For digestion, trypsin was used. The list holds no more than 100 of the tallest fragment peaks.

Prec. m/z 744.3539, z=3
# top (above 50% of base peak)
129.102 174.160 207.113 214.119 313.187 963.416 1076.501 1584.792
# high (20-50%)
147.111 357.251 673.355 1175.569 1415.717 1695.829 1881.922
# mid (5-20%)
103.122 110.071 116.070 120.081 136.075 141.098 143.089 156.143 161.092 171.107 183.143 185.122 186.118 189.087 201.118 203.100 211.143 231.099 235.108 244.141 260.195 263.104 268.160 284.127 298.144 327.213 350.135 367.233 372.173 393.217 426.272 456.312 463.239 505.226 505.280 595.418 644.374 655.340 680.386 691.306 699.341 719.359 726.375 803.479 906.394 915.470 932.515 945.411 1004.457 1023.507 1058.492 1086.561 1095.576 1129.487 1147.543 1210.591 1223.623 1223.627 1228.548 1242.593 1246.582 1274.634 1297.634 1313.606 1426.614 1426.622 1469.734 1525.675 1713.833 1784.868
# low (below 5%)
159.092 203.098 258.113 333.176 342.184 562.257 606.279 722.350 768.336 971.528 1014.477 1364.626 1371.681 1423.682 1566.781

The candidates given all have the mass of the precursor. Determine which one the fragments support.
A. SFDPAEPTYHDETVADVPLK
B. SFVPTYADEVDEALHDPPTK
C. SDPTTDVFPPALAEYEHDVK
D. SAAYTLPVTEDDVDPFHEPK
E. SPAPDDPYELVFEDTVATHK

Choice A (SFDPAEPTYHDETVADVPLK).

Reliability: high, 99%
Fragment assignments:
| m/z | ion |
|---|---|
| 147.111 | y1 |
| 260.195 | y2 |
| 357.251 | y3 |
| 1086.561 | y10 |
| 1223.627 | y11 |
| 1584.792 | y14 |
| 1713.833 | y15 |
| 1784.868 | y16 |
| 1881.922 | y17 |
| 235.108 | b2 |
| 350.135 | b3 |
| 129.102 | y1-H2O |
| 1469.734 | y13-H2O |
| 1566.781 | y14-H2O |
| 1695.829 | y15-H2O |
| 207.113 | a2 |
| 110.071 | H immonium |
| 120.081 | F immonium |
| 136.075 | Y immonium |
Probable second peptide in the scan: VNVVLGSQWGDEGK (2+, m/z 744.38): b2 214.119, b3 313.187, y3 333.176, y5 505.226, y6 691.306, y8 906.394, y9 963.416, y10 1076.501, y11 1175.569, y12 1274.634